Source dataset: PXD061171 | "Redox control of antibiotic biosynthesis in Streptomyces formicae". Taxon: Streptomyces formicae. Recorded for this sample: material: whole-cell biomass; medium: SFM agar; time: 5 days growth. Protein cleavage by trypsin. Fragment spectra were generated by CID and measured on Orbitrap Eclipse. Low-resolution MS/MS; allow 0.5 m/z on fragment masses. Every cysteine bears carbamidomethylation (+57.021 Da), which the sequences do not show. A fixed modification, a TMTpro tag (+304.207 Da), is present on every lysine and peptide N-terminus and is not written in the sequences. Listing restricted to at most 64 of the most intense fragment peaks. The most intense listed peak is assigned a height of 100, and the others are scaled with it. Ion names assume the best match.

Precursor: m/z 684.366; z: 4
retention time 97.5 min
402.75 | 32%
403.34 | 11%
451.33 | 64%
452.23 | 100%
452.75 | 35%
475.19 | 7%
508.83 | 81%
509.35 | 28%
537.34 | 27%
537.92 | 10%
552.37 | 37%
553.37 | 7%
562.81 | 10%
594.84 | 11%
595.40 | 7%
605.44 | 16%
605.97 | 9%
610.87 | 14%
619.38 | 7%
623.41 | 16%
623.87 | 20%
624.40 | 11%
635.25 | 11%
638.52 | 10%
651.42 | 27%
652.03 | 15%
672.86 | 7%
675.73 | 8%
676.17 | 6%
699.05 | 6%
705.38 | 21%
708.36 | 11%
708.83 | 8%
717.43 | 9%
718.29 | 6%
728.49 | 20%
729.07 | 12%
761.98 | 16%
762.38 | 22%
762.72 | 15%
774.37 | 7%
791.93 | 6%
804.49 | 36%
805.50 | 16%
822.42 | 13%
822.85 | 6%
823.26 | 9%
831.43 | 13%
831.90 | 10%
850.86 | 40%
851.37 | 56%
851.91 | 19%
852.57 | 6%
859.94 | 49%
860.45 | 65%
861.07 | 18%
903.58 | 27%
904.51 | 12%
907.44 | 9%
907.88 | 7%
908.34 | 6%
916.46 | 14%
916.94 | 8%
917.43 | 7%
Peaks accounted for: 451.33 (y1 +K); 552.37 (y2 +T); 623.41 (y3 +A); 717.43 (y10++); 774.37 (y11++ +I); 831.43 (y12++ +D); 859.94 (y13++ +G); 916.46 (y14++ +L); 705.38 (b4); 804.49 (b5 +V); 903.58 (b6 +V); 651.42 (b10++); 605.44 (y3-H2O); 708.36 (b11++ or y10-H2O++); 553.37 (y2 M+1); 805.50 (b5 M+1); 904.51 (b6 M+1)
First choice: DADVVVLGDINDFEFSAATK
P(correct): 0.99
Mods: only the fixed ones; Molecular formula: C110[13C]14H194N24[15N]4O40; Theoretical neutral mass: 2733.4358 Da; Share of listed intensity explained: 31%; Backbone bonds with an ion: 10 of 19; Source protein: Putative large secreted protein (KY5_1825, A0A291Q5T2); Position in protein: 521-540; Precursor neutral mass: 2733.435 Da